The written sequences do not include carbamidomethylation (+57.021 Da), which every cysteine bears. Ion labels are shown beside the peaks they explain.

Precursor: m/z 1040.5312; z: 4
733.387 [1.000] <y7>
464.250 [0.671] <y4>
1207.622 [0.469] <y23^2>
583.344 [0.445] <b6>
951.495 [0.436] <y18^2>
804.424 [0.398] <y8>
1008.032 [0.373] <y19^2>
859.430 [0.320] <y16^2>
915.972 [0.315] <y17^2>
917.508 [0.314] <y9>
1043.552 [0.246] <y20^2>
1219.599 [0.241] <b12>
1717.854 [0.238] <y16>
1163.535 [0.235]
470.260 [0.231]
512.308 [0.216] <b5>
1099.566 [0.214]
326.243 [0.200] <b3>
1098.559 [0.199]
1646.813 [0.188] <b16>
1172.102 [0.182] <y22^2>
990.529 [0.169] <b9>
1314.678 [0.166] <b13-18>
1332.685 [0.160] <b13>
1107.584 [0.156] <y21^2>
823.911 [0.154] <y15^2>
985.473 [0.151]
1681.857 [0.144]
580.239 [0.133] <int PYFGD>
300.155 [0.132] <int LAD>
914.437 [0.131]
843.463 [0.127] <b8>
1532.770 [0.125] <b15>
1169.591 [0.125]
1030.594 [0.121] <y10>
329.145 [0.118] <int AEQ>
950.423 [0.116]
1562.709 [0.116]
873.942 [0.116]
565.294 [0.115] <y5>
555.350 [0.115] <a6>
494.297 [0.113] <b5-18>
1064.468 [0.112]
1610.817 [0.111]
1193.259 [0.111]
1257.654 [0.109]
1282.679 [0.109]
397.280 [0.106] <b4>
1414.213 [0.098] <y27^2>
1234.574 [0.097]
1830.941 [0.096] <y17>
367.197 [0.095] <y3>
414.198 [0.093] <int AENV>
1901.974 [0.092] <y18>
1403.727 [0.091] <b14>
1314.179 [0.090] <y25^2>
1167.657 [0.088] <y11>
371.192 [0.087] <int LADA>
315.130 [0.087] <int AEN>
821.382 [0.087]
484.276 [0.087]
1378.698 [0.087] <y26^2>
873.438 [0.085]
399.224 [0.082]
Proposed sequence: VLLADAPYFGDGLAENVAEQALAIANDYSHILAPATPYGK
Certainty: very high, 99%
Not ruled out: none close
Molecular formula: C190H288N46O59
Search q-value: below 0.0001
From protein: Electron transfer flavoprotein subunit alpha (fixB, Q0KDF9)
Protein's organism: Cupriavidus necator

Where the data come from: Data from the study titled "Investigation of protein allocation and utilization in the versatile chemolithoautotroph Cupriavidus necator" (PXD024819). Origin (species): Cupriavidus necator H16. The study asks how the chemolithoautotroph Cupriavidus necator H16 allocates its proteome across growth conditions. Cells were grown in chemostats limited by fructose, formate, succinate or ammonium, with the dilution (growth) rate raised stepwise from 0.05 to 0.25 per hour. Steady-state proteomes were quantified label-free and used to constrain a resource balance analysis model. Sample details: strain: H16 (DSM 428); genome: GCA_000009285.2; material: whole cells; setting: chemostat steady state; medium: minimal medium, ammonium limitation (fructose carbon source); dilution rate: 0.20 per hour. Proteolysis: trypsin. How were the spectra acquired? On Q Exactive HF, using HCD.